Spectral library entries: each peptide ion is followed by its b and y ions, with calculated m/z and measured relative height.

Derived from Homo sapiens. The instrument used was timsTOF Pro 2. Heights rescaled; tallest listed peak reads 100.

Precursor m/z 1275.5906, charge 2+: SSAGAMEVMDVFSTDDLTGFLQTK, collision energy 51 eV
376.219	60.0 y3
489.303	56.0 y4
634.250	33.6 b7
636.372	50.4 y5
693.393	48.0 y6
733.319	100.0 b8
794.441	39.2 y7
864.359	76.0 b9
907.525	36.0 y8
979.386	55.2 b10
1022.552	20.0 y9
1078.454	63.2 b11
1225.523	29.6 b12
1238.626	20.8 y11
1312.555	44.8 b13
1325.658	34.4 y12
1472.727	33.6 y13
1686.822	40.0 y15

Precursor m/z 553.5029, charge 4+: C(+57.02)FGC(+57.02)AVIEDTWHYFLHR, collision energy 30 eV
308.106	19.9 b2
312.178	23.3 y2
365.128	21.0 b3
425.262	17.0 y3
436.730	28.0 y6²⁺
525.158	25.4 b4
529.770	25.1 y7²⁺
572.330	29.7 y4
580.293	19.9 y8²⁺
596.196	100.0 b5
637.807	40.1 y9²⁺
695.264	10.1 b6
702.328	40.9 y10²⁺
735.394	13.0 y5
758.870	20.8 y11²⁺
808.348	15.8 b7
808.404	17.3 y12²⁺
872.453	27.1 y6
1018.943	2.6 b16²⁺
1058.532	33.1 y7
1403.649	15.0 y10
1516.733	2.6 y11

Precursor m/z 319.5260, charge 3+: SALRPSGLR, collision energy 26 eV
343.209	49.0 y6²⁺
345.224	24.7 y3
399.751	68.2 y7²⁺
428.262	18.4 b4
432.257	54.1 y4
435.269	42.4 y8²⁺
529.309	100.0 y5
669.368	35.7 b7
685.410	14.5 y6